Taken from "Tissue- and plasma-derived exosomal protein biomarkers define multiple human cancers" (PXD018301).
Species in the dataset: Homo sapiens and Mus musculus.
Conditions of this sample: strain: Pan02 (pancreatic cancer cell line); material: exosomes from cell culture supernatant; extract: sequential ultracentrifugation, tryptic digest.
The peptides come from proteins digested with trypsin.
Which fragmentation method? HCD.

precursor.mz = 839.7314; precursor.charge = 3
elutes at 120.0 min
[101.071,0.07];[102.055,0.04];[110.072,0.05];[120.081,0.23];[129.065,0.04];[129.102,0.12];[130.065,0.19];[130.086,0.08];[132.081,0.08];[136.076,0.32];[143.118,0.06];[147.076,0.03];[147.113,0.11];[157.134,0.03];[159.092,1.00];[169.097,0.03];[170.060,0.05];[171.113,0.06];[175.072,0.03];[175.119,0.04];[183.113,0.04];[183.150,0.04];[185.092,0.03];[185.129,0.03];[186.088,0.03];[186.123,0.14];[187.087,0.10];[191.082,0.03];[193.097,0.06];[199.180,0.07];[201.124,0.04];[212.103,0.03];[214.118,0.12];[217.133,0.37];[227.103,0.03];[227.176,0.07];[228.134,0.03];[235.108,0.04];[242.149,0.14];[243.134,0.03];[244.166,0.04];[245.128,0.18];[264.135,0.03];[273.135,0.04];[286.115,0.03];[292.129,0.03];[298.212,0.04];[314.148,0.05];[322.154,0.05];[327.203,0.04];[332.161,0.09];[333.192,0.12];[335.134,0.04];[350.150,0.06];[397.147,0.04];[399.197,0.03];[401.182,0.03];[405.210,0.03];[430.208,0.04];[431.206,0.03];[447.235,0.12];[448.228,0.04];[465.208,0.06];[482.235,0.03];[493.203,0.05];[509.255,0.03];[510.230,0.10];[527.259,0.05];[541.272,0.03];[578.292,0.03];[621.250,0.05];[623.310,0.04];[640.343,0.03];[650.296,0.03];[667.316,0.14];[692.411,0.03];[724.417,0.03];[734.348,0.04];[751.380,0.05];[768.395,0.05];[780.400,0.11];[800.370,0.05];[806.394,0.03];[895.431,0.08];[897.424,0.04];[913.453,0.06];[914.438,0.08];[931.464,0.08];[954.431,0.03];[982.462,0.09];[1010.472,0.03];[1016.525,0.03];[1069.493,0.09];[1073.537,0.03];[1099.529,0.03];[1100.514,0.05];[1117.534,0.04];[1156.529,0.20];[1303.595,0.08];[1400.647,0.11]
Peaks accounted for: no ion series assigned
Possible identities: no peptide assigned